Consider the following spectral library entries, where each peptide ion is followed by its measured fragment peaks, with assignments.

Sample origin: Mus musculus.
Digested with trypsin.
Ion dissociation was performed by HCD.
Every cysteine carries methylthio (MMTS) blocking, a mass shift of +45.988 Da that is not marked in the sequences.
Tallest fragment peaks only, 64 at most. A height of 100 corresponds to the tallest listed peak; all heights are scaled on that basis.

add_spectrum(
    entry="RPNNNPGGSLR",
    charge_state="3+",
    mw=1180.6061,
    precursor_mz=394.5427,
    peaks=[(147.113,38),(157.109,4,"y1-H2O"),(158.092,4,"y1-NH3"),(175.119,18,"y1"),(234.144,6),(235.144,5),(237.134,4,"b2-NH3"),(240.134,8,"int GSL-H2O"),(242.666,7),(253.165,8),(253.177,7),(254.161,19,"b2"),(258.145,9,"int GSL"),(259.111,16),(263.166,5),(266.125,5),(267.624,14),(270.192,4,"y2-H2O"),(276.138,10),(281.622,6),(288.203,9,"y2"),(290.135,5,"b5-NH3^2"),(293.669,58,"y6^2"),(298.922,5),(333.664,47),(358.659,4),(367.173,6,"b7-NH3^2"),(368.204,19,"b3"),(371.241,4),(375.235,5,"y3"),(382.209,5),(383.192,6),(385.231,9),(388.867,14,"parent-NH3^3"),(399.235,20),(432.256,37,"y4"),(454.252,11,"a4"),(456.256,14),(464.237,4,"b4-H2O"),(465.220,7,"b4-NH3"),(472.251,5,"y5-NH3"),(482.247,47,"b4"),(484.324,15),(489.278,100,"y5"),(499.273,24),(508.299,4),(512.319,30),(514.273,4),(525.326,5),(527.330,6),(534.238,5),(551.268,21),(555.326,8),(562.238,5),(568.293,14,"a5"),(569.304,6,"y6-NH3"),(579.263,16,"b5-NH3"),(586.331,80,"y6"),(596.290,49,"b5"),(613.367,28),(641.362,72),(658.391,5),(659.373,15),(674.385,4)]
)
Chance of being right: 0.99

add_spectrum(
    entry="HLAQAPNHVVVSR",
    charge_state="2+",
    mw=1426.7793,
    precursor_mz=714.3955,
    peaks=[(110.072,38,"Imm-H"),(120.643,2),(130.846,2),(138.066,3),(142.914,2),(150.383,2),(171.696,2),(175.118,8,"y1"),(175.448,2),(178.133,3),(200.102,2,"int AQ"),(207.847,45),(223.155,46,"a2"),(225.705,2),(229.194,2),(242.148,2),(251.150,80,"b2"),(262.150,5,"y2"),(303.286,6),(303.307,10),(304.176,15,"b3-H2O"),(322.185,8,"b3"),(339.215,2),(361.217,3,"y3"),(428.247,3),(429.249,7),(450.245,14,"b4"),(454.257,2,"y8^2"),(460.286,3,"y4"),(470.261,3),(489.773,2,"y9^2"),(493.286,4,"a5"),(521.282,22,"b5"),(553.806,2,"y10^2"),(589.324,20,"y11^2"),(592.792,4),(595.806,4),(608.301,2),(616.817,13),(645.866,14,"y12^2"),(665.751,2),(665.805,36),(696.410,3,"y6"),(696.874,4),(704.802,2),(705.388,9,"parent-H2O^2"),(782.397,3),(822.587,2),(907.510,65,"y8"),(919.459,3),(956.467,3),(978.450,2),(978.547,29,"y9"),(1089.583,3,"y10-NH3"),(1106.613,24,"y10"),(1107.594,8),(1154.046,2),(1161.606,3),(1177.500,4),(1177.642,100,"y11"),(1290.721,15,"y12"),(1445.403,2)]
)
Chance of being right: 0.99

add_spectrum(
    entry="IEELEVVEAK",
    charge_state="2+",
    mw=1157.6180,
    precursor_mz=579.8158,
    peaks=[(147.113,9,"y1"),(159.113,3),(173.092,4,"int EA-CO"),(175.119,4),(178.222,5),(181.097,4),(197.128,7),(199.144,4,"int VV"),(201.087,4,"int EA"),(201.123,6,"y2-NH3"),(215.102,4),(215.139,78,"a2"),(218.150,11,"y2"),(225.123,5,"b2-H2O"),(229.119,6,"int EV"),(243.134,77,"b2"),(257.139,8),(259.092,7,"int EE"),(285.135,8),(292.129,8),(303.178,6),(328.186,6,"int EVV"),(329.184,9,"y3-H2O"),(334.176,5),(342.202,4,"int LEV"),(347.193,15,"y3"),(354.166,7,"b3-H2O"),(355.070,3),(356.071,4),(357.067,8),(372.176,29,"b3"),(376.100,4),(377.102,7),(378.094,5),(446.261,25,"y4"),(448.139,6),(449.135,5),(453.235,6),(471.244,7,"int ELEV"),(474.247,4),(501.219,5,"int EELE"),(545.330,28,"y5"),(566.365,6),(570.316,5),(600.286,5),(644.301,13),(645.301,14),(656.359,6,"y6-H2O"),(674.371,37,"y6"),(699.357,6),(713.434,7),(731.419,6),(737.466,15),(785.360,5),(787.456,37,"y7"),(801.356,6),(866.507,9),(873.481,13),(898.489,12,"y8-H2O"),(916.498,100,"y8"),(955.465,4),(957.550,4),(1027.532,9,"y9-H2O"),(1045.541,57,"y9")]
)
Chance of being right: 0.99

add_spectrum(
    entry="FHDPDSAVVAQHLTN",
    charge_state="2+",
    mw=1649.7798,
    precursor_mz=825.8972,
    peaks=[(147.113,10),(148.468,6),(148.476,13),(148.484,20),(148.493,34),(148.501,16),(148.510,11),(148.517,5),(156.076,5),(166.061,11),(178.223,11),(178.232,6),(185.092,4),(185.128,5),(249.160,16),(251.150,9,"int HL"),(253.092,20,"int HD"),(256.129,4),(257.140,16,"a2"),(268.108,23),(285.135,100,"b2"),(345.176,4),(400.161,78,"b3"),(438.270,4),(484.251,18,"y4"),(493.218,5),(557.366,5),(579.272,5),(612.308,4,"y5"),(652.806,11,"b12^2"),(679.315,4),(683.349,11,"y6"),(695.347,4),(725.457,6),(752.864,6),(760.371,4),(761.339,6),(761.851,6),(768.386,4),(781.336,10),(782.480,5),(798.507,9),(803.361,5),(808.384,11),(808.496,27),(869.376,13,"b8"),(905.445,6),(954.417,5),(968.443,6,"b9"),(973.517,5),(1013.515,4),(1018.530,5),(1020.472,12),(1053.479,5),(1061.557,10),(1138.495,24),(1167.539,19,"b11"),(1174.651,10),(1233.628,5,"y12-H2O"),(1234.608,13,"y12-NH3"),(1251.631,48,"y12"),(1310.574,10),(1366.653,23,"y13"),(1414.807,4)]
)
Chance of being right: 0.99